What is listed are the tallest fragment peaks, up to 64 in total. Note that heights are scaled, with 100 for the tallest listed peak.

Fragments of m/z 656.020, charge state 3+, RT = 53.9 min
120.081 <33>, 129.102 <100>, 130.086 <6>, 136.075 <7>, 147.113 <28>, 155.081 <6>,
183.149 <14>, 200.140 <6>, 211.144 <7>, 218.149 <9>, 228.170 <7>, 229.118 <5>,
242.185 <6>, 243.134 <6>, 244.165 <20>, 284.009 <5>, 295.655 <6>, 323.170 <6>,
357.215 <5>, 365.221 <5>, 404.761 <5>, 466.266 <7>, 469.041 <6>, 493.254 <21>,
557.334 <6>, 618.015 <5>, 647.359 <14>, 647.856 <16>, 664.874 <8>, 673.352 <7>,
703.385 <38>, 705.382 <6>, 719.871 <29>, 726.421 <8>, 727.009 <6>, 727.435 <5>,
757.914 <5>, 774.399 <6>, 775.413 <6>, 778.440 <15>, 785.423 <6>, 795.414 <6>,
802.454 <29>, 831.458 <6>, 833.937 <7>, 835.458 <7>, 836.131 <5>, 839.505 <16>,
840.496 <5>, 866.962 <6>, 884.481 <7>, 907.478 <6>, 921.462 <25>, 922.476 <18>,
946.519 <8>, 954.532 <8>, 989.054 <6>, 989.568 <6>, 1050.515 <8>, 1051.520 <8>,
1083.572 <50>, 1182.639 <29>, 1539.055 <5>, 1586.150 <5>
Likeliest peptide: QSHFRKVEDLFLTFAK
Probability: 0.98
Modified residues: none; Chemical formula: C92H140N24O24; Monoisotopic mass: 1965.0472 Da; Share of listed intensity explained: 43%; Neutral mass: 1965.038 Da; Order not shown by the fragments: Q1-K6, F11-L12
Peak identities: y(1)-H2O = 129.102, y(9) = 1083.572, imm(F) = 120.081, y(10) = 1182.639, y(1) = 147.113, y(7) = 839.505, y(11)-NH3(2+) M+1 = 647.856, y(11)-NH3(2+) = 647.359, y(2) = 218.149, y(6) = 726.421, y(8) = 954.532, y(4) = 466.266, y(2)-H2O = 200.140, y(1)-NH3 = 130.086, y(3) = 365.221, internal-KVE = 357.215

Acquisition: Taxonomy: Homo sapiens. Peptide fragmentation: HCD.